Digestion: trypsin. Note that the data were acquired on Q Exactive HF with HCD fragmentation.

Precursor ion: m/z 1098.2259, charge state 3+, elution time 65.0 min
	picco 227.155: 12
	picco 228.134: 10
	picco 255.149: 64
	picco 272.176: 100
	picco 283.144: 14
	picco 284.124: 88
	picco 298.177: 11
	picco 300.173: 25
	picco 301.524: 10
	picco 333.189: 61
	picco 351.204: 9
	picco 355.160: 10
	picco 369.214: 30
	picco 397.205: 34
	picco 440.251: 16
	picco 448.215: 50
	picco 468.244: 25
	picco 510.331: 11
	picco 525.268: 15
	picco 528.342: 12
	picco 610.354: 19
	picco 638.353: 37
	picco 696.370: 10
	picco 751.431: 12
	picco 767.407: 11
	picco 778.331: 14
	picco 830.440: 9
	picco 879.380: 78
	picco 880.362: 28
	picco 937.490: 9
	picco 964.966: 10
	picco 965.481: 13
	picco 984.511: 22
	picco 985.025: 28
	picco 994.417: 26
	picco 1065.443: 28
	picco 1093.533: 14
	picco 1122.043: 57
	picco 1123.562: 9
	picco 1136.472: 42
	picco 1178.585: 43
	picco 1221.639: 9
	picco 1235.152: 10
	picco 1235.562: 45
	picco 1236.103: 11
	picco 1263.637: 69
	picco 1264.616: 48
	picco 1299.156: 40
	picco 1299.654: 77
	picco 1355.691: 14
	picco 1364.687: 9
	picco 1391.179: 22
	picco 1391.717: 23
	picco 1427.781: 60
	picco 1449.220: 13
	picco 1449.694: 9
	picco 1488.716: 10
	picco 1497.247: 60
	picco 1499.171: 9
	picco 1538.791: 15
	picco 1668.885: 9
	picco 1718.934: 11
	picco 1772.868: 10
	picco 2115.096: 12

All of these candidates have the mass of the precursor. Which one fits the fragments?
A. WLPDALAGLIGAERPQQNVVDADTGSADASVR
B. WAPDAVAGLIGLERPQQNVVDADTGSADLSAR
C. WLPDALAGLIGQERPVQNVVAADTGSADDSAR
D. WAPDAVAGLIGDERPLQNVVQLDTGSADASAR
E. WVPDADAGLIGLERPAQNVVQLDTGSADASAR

Choice C, WLPDALAGLIGQERPVQNVVAADTGSADDSAR. The b and y ion matches total 10 for A, 2 for B, 20 for C, 1 for D and 1 for E.

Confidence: 99%
Explained peaks: a2 (272.176), int(PDA) (284.124), y9 (879.380), y26(2+)+i (1299.654), y25(2+) (1263.637), y3 (333.189), y30(2+) (1497.247), y22(2+) (1122.043), y4 (448.215), y13 (1235.562), y23(2+) (1178.585), y12 (1136.472), y26(2+) (1299.156), y11 (1065.443), y10 (994.417), int(PDALA) (468.244), b2 (300.173), int(PDALAG) (525.268), y8 (778.331), y27(2+) (1355.691), y21(2+) (1093.533), b7 (767.407), y30-NH3(2+) (1488.716), b6 (696.370), y19(2+) (964.966), y18 (1772.868), int(VQ) (228.134)